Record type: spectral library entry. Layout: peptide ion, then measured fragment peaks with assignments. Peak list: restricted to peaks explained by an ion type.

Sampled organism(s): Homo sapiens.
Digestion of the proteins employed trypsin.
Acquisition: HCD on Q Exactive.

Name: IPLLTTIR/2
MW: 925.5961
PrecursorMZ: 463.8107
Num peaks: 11
158.0939 253 y1-NH3
175.1207 999 y1
183.1508 737 a2
211.1460 383 b2
271.1793 149 y2-NH3
288.2052 665 y2
407.2664 200 y7 2+
490.3003 273 y4
603.3865 583 y5
716.4706 413 y6
813.5232 223 y7
Estimated probability: 0.99

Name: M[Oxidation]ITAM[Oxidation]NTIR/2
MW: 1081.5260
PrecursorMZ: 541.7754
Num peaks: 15
175.1204 471 y1
197.1296 151 b2-CH4SO
233.1335 977 a2
261.1285 197 b2
288.2048 41 y2
298.1786 79 b3-CH4SO
486.2701 40 y4-NH3
503.2983 147 y4
586.3365 128 y5-CH4SO
650.3314 130 y5
657.3715 309 y6-CH4SO
721.3709 226 y6
758.4198 999 y7-CH4SO
822.4189 591 y7
871.5046 44 y8-CH4SO
Estimated probability: 0.99

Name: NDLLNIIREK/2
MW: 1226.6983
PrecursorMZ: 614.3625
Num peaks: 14
129.1032 846 y1-H2O
130.0871 132 y1-NH3
147.1138 266 y1
202.0834 228 a2
230.0791 801 b2
343.1636 879 b3
528.3187 104 y4-NH3
545.3447 279 y4
605.8513 106 p-NH3 2+
658.4268 262 y5
755.4476 98 y6-NH3
772.4727 999 y6
885.5592 638 y7
998.6430 241 y8
Estimated probability: 0.99

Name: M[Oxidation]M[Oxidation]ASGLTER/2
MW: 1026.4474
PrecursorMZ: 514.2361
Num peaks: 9
158.0935 236 y1-NH3
175.1204 939 y1
231.0816 205 b2-CH4SO
258.1468 403 int. SGL
295.0804 211 b2
405.2123 188 y3
575.3187 465 y5
662.3492 831 y6
733.3873 999 y7
Estimated probability: 0.99

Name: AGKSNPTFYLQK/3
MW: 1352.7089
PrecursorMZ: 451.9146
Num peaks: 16
120.0819 589 imm. F
129.0668 109 b2
129.1034 999 y1-H2O
130.0873 257 y1-NH3
136.0767 547 imm. Y
147.1137 409 y1
240.1361 270 b3-NH3
257.1624 167 b3
258.1469 297 y2-NH3
275.1744 70 y2
371.2291 67 y3-NH3
388.2593 162 y3
441.2137 131 b5-NH3
458.2392 300 b5
551.3256 155 y4
698.3911 291 y5
Estimated probability: 0.99